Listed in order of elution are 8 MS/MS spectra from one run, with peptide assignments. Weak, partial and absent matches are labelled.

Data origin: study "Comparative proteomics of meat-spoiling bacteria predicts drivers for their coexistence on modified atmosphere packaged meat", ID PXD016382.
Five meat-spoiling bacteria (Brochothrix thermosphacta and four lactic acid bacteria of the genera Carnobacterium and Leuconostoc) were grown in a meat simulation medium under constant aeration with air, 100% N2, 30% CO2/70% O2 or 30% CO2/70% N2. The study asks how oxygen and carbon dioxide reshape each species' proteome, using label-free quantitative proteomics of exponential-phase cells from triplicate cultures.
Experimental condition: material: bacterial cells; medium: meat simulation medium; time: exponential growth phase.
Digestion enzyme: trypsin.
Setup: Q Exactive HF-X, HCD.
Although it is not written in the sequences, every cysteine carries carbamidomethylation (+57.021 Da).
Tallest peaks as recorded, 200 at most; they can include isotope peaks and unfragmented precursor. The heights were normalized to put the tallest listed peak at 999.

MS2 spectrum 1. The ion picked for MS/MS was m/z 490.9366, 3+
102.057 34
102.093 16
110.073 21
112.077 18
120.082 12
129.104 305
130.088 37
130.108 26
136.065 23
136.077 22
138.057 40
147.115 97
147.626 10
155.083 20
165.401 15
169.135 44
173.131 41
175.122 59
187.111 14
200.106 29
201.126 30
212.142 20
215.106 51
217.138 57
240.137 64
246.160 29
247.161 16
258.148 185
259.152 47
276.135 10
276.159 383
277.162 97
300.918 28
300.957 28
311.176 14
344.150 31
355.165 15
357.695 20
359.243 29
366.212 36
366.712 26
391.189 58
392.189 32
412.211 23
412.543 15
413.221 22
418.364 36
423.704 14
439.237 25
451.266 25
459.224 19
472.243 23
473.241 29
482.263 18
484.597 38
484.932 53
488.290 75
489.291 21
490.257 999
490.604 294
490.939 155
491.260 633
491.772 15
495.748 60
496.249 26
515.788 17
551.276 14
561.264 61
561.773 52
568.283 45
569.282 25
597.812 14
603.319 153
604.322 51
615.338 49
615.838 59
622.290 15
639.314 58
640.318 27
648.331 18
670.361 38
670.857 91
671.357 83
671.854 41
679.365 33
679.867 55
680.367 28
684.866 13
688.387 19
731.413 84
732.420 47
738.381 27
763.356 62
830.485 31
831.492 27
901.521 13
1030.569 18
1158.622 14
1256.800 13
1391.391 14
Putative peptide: no reliable match

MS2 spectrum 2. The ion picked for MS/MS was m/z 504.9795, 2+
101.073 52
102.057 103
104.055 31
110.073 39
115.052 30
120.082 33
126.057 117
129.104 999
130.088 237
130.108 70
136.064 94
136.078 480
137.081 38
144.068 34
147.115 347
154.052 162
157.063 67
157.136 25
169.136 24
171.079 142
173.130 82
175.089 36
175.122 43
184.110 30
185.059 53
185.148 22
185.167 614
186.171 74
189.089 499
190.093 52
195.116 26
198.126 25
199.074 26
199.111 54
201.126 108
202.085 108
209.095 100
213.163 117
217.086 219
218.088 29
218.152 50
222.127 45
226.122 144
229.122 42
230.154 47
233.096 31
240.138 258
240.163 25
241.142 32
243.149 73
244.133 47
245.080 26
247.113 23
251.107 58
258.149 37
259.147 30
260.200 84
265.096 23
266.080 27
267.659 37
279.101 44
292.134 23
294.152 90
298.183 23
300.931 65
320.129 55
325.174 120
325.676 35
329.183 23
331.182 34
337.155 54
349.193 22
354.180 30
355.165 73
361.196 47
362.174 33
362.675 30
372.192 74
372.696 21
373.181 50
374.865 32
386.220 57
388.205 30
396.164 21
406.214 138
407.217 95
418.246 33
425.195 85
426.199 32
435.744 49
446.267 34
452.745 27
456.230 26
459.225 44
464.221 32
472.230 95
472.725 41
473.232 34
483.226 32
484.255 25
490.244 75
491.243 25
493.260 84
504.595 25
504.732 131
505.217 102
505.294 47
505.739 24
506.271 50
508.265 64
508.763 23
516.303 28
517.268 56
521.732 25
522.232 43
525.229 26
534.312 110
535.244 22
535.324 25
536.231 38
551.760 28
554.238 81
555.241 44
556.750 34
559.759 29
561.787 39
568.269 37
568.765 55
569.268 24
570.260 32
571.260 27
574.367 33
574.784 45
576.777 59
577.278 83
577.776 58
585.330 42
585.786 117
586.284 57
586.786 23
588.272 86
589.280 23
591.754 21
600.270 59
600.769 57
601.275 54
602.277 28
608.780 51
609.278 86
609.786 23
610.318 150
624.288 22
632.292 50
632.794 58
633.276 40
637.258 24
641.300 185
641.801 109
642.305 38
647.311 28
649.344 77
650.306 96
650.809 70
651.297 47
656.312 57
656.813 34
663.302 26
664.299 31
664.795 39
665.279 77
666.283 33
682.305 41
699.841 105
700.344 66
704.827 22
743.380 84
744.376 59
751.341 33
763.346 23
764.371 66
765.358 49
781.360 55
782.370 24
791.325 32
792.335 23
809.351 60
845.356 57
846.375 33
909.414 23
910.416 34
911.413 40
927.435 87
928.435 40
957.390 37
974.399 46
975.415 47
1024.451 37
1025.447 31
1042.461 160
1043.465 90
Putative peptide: no reliable match

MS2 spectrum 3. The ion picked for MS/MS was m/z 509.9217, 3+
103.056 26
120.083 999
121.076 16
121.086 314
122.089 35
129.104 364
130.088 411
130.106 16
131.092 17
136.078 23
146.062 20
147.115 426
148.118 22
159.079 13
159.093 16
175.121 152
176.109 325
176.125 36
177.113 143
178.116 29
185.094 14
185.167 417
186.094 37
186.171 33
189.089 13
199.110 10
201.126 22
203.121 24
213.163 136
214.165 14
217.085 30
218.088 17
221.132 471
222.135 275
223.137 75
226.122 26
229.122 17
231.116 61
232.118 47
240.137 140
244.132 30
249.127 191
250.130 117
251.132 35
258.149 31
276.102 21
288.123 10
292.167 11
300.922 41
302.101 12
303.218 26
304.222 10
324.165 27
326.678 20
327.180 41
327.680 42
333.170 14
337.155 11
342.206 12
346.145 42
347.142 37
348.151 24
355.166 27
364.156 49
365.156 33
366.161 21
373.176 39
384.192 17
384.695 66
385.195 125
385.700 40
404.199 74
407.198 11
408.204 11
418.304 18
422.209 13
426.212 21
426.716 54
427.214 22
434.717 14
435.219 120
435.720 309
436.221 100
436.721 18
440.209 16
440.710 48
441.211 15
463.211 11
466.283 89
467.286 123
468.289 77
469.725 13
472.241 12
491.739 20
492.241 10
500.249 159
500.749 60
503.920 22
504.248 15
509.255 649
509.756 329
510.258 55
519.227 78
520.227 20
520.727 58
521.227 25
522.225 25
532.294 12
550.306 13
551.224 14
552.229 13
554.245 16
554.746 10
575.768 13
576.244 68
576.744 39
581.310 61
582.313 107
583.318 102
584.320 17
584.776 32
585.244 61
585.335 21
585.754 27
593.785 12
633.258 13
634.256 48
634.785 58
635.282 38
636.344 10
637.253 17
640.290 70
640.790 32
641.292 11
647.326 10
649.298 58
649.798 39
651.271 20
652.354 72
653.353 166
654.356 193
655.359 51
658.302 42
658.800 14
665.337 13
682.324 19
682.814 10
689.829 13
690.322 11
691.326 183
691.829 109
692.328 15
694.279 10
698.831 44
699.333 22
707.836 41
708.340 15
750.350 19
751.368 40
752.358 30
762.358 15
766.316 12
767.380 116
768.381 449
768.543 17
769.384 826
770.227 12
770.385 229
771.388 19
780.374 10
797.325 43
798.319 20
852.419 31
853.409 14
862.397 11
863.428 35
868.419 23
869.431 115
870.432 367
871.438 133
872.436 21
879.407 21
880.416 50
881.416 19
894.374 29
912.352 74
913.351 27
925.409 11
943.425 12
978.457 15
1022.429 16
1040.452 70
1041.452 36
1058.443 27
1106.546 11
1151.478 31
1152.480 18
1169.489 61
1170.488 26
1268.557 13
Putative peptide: unknown

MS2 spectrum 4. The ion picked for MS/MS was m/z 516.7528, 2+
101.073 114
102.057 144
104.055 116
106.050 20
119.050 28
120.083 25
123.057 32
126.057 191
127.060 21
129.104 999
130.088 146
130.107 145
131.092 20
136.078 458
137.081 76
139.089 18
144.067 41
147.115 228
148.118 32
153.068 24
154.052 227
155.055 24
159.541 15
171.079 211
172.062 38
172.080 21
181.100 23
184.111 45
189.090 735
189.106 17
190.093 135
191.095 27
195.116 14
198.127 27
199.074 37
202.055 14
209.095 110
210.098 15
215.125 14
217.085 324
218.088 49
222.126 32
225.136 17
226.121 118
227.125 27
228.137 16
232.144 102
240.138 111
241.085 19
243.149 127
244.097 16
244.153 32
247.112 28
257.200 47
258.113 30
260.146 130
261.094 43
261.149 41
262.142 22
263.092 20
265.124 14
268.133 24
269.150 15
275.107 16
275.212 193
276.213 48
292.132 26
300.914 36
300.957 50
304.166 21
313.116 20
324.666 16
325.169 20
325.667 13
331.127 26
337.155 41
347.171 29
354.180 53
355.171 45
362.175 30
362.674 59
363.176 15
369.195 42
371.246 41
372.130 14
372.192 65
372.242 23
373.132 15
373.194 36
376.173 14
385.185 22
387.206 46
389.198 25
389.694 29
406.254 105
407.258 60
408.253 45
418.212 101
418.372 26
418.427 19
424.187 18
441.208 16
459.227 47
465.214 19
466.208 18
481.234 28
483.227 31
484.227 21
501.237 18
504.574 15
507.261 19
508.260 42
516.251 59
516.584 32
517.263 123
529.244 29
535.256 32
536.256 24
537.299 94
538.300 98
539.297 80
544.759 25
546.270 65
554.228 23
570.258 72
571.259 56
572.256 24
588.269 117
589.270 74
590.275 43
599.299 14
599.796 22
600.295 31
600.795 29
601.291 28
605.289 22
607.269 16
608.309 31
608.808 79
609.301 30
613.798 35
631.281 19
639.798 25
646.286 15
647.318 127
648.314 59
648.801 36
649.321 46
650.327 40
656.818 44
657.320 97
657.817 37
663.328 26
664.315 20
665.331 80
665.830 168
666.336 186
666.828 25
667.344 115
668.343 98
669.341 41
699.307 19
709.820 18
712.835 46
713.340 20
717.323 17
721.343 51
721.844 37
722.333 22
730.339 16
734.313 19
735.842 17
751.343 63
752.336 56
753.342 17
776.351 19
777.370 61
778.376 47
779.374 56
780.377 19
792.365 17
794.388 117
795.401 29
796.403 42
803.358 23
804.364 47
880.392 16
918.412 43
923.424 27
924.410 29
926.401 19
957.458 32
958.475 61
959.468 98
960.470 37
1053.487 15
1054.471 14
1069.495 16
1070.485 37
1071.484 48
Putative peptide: no peptide assigned

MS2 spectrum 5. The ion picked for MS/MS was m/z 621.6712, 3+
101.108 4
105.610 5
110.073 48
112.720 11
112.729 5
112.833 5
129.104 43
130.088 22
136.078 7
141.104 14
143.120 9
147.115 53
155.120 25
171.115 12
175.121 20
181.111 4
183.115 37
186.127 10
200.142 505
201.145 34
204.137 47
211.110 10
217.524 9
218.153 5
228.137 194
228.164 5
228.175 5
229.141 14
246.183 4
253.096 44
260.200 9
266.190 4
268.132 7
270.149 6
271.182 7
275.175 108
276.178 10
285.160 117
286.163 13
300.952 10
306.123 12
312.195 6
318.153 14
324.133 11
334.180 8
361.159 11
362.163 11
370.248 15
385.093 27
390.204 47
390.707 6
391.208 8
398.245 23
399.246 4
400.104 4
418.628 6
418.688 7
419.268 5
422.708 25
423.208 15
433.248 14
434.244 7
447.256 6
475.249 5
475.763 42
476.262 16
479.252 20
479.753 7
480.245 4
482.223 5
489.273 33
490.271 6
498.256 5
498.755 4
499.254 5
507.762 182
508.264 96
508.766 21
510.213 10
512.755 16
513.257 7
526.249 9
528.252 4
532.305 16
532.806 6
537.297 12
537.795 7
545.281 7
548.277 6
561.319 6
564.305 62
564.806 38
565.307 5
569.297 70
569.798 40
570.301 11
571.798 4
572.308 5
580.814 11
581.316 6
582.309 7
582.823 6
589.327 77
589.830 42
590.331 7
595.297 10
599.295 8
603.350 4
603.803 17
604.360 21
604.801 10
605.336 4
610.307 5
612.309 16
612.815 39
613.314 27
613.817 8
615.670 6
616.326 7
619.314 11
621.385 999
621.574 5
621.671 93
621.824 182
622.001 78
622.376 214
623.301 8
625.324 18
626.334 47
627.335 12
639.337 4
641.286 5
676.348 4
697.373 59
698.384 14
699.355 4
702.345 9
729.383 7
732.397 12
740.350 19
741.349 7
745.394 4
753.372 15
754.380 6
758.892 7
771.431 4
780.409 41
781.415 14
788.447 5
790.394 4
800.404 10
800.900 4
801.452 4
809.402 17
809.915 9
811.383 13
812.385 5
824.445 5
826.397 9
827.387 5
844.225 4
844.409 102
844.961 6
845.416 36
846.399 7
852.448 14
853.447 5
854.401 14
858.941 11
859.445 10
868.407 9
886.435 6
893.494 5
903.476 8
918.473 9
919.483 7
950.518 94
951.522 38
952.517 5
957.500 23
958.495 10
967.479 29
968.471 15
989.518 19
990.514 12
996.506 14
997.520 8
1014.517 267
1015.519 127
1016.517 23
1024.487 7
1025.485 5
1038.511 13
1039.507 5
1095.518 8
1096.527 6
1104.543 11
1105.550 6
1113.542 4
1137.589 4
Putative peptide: no reliable match

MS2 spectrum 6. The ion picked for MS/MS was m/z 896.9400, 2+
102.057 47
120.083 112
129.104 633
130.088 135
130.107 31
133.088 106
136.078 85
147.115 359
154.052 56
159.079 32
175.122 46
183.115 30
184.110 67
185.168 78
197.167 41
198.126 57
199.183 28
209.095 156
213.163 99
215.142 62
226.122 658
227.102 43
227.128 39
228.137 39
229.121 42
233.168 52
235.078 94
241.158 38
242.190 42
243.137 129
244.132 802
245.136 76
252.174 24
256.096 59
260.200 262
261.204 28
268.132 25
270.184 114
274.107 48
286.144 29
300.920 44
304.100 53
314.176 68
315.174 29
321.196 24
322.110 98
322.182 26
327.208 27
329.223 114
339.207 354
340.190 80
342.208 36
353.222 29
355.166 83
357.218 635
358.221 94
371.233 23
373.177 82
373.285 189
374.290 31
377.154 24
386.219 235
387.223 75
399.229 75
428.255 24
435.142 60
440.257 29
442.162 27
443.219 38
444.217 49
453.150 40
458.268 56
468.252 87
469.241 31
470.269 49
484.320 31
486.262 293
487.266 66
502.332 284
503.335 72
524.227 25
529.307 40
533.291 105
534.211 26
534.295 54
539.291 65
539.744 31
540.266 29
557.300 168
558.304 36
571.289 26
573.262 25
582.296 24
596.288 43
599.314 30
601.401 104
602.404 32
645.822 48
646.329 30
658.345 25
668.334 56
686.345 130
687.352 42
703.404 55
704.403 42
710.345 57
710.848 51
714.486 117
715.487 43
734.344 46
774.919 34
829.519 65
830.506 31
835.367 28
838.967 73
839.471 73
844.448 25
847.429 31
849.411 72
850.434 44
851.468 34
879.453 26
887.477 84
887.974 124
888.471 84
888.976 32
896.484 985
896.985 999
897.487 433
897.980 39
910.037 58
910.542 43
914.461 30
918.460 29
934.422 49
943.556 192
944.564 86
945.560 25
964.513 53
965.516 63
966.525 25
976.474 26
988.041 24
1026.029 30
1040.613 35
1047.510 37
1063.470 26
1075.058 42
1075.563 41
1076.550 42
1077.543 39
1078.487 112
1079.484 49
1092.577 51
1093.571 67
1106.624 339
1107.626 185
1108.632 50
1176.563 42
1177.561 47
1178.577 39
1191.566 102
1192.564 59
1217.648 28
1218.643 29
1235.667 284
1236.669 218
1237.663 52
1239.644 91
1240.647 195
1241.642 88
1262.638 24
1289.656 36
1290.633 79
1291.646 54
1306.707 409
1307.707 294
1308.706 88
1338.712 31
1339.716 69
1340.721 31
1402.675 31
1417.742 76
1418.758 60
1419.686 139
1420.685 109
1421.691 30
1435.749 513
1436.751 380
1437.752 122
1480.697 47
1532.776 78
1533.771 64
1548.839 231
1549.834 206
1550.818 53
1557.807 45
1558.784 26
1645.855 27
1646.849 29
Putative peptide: no peptide assigned

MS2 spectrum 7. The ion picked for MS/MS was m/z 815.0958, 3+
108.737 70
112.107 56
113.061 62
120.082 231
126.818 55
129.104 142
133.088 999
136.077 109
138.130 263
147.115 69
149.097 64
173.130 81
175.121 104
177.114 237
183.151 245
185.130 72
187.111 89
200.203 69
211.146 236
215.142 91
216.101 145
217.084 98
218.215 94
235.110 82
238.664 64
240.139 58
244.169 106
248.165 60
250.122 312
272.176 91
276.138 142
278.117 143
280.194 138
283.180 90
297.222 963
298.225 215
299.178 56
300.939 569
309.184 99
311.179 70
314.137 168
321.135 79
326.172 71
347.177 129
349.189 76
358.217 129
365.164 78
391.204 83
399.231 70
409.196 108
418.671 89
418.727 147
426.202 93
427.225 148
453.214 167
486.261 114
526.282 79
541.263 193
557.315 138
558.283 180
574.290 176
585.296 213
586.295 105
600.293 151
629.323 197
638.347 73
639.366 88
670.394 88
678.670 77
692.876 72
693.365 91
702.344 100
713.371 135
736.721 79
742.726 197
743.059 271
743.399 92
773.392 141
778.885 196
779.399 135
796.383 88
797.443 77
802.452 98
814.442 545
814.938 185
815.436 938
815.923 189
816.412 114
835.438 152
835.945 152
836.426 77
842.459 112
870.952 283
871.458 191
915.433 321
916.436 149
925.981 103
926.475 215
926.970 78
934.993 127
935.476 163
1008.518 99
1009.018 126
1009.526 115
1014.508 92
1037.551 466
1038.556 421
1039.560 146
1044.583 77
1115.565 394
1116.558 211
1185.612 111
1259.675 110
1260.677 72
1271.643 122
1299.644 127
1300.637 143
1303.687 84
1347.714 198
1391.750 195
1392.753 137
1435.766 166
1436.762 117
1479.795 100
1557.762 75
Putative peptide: no peptide assigned
Seems to contain ions of: TDPLFQAIGDLGVTVSDLNHSSR/3 at m/z 814.76, with 217.084 = b2, 314.137 = b3, 574.290 = b5, 702.344 = b6, 713.371 = y6, 915.433 = y8

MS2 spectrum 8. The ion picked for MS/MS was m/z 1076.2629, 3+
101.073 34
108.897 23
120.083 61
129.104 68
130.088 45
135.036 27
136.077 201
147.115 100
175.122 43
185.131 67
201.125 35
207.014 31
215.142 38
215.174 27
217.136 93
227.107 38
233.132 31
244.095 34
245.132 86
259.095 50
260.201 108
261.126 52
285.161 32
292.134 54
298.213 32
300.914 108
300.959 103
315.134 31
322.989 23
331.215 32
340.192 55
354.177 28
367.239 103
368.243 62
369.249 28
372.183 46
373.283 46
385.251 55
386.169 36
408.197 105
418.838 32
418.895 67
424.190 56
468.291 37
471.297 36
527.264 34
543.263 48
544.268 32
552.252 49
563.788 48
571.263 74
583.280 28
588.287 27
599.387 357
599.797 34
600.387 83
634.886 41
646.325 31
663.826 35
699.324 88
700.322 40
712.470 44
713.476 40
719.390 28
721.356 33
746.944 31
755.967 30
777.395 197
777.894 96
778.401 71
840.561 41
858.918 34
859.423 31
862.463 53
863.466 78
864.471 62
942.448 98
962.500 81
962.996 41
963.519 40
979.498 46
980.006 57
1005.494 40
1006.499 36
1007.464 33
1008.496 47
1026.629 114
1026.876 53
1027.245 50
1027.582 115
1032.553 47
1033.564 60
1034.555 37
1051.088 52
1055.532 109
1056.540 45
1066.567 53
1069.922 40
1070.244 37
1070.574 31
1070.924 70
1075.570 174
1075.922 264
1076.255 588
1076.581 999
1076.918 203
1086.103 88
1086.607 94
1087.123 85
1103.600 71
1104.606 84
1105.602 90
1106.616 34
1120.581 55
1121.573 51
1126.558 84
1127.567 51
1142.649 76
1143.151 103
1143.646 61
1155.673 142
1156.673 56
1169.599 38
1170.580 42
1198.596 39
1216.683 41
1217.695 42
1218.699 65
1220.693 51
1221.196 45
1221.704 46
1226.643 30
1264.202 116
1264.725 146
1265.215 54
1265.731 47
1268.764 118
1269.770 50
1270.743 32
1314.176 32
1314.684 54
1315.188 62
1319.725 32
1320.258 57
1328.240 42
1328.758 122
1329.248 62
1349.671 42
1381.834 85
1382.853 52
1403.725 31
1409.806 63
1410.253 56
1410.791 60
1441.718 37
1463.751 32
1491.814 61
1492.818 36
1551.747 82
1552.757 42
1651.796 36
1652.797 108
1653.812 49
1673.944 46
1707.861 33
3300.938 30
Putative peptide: not identified